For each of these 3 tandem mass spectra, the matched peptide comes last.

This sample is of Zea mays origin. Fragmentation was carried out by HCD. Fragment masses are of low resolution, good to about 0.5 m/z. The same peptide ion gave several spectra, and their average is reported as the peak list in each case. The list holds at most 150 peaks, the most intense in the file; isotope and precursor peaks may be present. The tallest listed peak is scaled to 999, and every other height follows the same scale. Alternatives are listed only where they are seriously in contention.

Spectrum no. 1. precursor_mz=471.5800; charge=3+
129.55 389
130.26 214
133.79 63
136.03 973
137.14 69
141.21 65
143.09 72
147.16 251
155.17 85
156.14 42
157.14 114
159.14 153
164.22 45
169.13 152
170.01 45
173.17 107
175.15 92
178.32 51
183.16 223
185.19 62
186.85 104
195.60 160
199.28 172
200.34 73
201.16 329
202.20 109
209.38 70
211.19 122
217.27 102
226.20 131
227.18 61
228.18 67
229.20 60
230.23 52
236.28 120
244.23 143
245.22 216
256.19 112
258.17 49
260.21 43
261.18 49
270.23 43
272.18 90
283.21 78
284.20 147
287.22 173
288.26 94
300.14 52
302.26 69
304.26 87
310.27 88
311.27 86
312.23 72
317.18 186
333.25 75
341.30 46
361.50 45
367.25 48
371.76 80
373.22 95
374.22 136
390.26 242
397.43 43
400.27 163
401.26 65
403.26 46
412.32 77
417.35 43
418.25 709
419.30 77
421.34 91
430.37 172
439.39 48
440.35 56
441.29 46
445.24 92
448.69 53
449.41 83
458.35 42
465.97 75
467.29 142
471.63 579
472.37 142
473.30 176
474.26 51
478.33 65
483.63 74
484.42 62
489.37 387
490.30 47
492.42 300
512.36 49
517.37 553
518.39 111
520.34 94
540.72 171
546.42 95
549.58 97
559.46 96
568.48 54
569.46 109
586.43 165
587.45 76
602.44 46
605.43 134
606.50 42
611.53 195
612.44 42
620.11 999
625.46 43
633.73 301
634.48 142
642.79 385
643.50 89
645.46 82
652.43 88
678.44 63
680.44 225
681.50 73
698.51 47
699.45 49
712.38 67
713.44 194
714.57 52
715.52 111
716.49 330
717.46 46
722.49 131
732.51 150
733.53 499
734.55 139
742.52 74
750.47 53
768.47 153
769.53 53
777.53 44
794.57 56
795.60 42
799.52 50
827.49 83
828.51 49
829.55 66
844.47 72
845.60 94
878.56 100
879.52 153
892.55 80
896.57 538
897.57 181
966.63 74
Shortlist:
1. RC[Carbamidomethyl]TVYFRPWK | 0.99
Cleavages seen: 8 of 9
Assignments:
  147.16 y1
  333.25 y2
  430.37 y3
  586.43 y4
  733.53 y5
  367.25 y5++
  896.57 y6
  317.18 b2
  418.25 b3
  517.37 b4
  680.44 b5
  827.49 b6
  492.42 b7++
  633.73 b9++
  412.32 y3-H2O
  400.27 b3-H2O
  390.26 a3
  489.37 a4 or y7-H2O++
  136.03 imm. Y
  159.14 imm. W
  419.30 b3 M+1
  518.39 b4 M+1
  587.45 y4 M+1
  681.50 b5 M+1
  734.55 y5 M+1
  828.51 b6 M+1
  897.57 y6 M+1

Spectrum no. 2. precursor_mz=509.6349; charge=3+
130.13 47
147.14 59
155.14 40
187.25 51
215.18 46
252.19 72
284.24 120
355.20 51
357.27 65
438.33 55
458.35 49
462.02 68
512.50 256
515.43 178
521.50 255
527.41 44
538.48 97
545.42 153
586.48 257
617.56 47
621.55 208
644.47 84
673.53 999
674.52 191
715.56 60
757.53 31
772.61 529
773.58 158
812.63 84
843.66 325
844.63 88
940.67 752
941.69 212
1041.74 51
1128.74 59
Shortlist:
1. N[Deamidated]GLLSTPAVSAVIRK | 0.99
Cleavages seen: 10 of 14
Assignments:
  147.14 y1
  515.43 y4
  586.48 y5
  673.53 y6
  772.61 y7
  843.66 y8
  940.67 y9
  1041.74 y10
  521.50 y10++
  1128.74 y11
  621.55 y12++
  130.13 y1-NH3
  462.02 y9-H2O++
  512.50 y10-H2O++
  155.14 b2-H2O
  458.35 a5
  674.52 y6 M+1
  773.58 y7 M+1
  844.63 y8 M+1
  941.69 y9 M+1

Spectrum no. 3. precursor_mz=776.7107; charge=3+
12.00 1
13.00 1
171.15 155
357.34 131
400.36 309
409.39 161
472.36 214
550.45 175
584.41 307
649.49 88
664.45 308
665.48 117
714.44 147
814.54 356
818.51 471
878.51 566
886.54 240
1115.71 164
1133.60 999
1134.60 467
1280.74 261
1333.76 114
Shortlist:
1. QRDPSFSLSDFVADVQEM[Oxidation]IK | 0.90
Cleavages seen: 7 of 19
Assignments:
  664.45 y5
  878.51 y7
  400.36 b3
  584.41 b5
  818.51 b7
  1133.60 b10
  1280.74 b11
  714.44 b6-NH3
  357.34 b6-H2O++
  1115.71 b10-H2O
  665.48 y5 M+1
  1134.60 b10 M+1